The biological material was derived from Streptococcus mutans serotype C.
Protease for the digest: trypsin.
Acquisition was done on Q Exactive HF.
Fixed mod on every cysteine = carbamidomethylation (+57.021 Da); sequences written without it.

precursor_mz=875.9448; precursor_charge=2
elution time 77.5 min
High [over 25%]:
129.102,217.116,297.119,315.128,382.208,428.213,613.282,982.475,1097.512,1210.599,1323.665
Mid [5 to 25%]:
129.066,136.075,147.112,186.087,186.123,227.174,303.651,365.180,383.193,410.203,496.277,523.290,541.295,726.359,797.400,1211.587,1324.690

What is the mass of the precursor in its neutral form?
The m/z less the proton mass (1.00728), all multiplied by 2, is 1749.875 Da.

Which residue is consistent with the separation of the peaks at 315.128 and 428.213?
Between the peaks lies a gap of 113.085, matching leucine or isoleucine (L/I), for which the residue mass is 113.084.

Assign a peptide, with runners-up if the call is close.
EGQILLDGQAITDYSK
Estimated confidence: secure

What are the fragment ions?
129.10,y1-H2O
136.08,Imm-Y
147.11,y1
186.09,GQ internal
217.12,y2-NH3
227.17,IL internal
297.12,b3-H2O
315.13,b3
410.20,b4-H2O
428.21,b4
523.29,b5-H2O
541.30,b5
613.28,y5
726.36,y6
797.40,y7
982.48,y9
1097.51,y10
1210.60,y11
1323.67,y12

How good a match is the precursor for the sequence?
Theoretical m/z = 875.9465, thus error = -2.0 ppm.

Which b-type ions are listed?
b3, b4 and b5.

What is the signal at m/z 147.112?
Ion: y1. m/z: 147.112. Corresponds to the last residue (K), charge 1+.

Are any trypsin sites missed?
No site was missed.